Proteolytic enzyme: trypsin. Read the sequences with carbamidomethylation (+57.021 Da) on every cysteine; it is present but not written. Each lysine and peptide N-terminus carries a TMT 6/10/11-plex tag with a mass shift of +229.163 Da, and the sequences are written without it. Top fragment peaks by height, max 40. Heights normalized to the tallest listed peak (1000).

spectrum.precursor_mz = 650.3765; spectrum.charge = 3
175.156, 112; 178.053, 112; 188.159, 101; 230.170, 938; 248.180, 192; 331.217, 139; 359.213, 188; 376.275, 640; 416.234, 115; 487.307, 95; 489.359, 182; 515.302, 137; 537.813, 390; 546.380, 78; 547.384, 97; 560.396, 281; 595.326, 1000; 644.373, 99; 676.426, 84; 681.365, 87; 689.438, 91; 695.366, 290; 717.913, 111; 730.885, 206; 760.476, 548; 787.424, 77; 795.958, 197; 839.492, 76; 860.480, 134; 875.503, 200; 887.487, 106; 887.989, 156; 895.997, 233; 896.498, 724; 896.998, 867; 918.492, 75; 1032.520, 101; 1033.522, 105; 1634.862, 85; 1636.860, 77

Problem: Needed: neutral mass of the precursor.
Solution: Neutral mass = 3 × (m/z − 1.00728) = 1948.108 Da.

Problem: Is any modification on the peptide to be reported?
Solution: No, nothing to report.

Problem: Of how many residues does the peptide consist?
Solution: 12 residues.

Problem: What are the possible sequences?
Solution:
1. EGVSKDDAEALK, probability 99%

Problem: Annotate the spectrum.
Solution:
m/z 230.170: cleaved tag
m/z 331.217: a1+
m/z 359.213: b1+
m/z 376.275: y1+
m/z 416.234: b2+
m/z 487.307: a3+
m/z 489.359: y2+
m/z 515.302: b3+
m/z 537.813: b6++
m/z 560.396: y3+
m/z 595.326: b7++
m/z 644.373: prec-H2O+++
m/z 689.438: y4+
m/z 695.366: b9++
m/z 717.913: y9++
m/z 730.885: b10++
m/z 760.476: y5+
m/z 787.424: b11++
m/z 795.958: y11++
m/z 875.503: y6+

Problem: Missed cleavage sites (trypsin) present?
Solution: The count is 1, after K5.

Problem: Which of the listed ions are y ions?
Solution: y1, y2, y3, y4, y5, y6, y9 and y11.

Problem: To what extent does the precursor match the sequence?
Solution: Theoretical m/z 650.3768; mass error -0.5 ppm.